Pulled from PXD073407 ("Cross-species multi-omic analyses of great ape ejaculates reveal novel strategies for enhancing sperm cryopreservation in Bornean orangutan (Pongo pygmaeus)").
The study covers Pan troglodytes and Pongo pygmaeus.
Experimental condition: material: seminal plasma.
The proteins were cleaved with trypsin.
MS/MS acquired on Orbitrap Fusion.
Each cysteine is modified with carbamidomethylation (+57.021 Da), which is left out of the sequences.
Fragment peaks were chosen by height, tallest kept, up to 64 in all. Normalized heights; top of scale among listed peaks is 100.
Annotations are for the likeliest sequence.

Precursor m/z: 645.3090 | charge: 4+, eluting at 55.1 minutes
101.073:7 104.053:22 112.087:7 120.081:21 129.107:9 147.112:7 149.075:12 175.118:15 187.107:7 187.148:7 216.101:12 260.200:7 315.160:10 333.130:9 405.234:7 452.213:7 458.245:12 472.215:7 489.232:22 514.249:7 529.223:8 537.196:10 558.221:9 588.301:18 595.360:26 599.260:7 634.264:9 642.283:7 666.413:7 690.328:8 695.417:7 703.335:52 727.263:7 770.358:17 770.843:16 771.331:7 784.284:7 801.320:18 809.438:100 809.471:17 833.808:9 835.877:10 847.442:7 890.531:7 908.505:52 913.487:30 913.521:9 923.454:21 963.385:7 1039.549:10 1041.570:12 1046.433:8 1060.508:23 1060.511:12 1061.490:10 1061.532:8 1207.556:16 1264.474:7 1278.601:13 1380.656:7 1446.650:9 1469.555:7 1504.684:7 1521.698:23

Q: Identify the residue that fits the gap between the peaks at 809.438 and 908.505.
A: The peaks are 99.067 apart, matching valine (V) with residue mass 99.068.

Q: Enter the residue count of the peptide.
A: 22 amino acid residues.

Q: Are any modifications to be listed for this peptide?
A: No, none to report.

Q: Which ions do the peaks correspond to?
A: 147.112 -> y1; 260.200 -> y2; 923.454 -> y8; 1060.508 -> y9; 1207.556 -> y10; 1278.601 -> y11; 690.328 -> y12++; 770.358 -> y13++; 835.877 -> y14++; 595.360 -> b5; 809.438 -> b7; 405.234 -> b7++; 908.505 -> b8; 1039.549 -> b9; 1521.698 -> y13-H2O; 104.053 -> immonium M; 112.087 -> immonium R-NH3; 120.081 -> immonium F

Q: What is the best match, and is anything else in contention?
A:
#1 LVRPEVDVMCTAFHDNEGTFLK | confident

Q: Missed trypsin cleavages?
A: None were missed.

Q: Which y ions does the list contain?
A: y1, y2, y8, y9, y10, y11, y12, y13 and y14.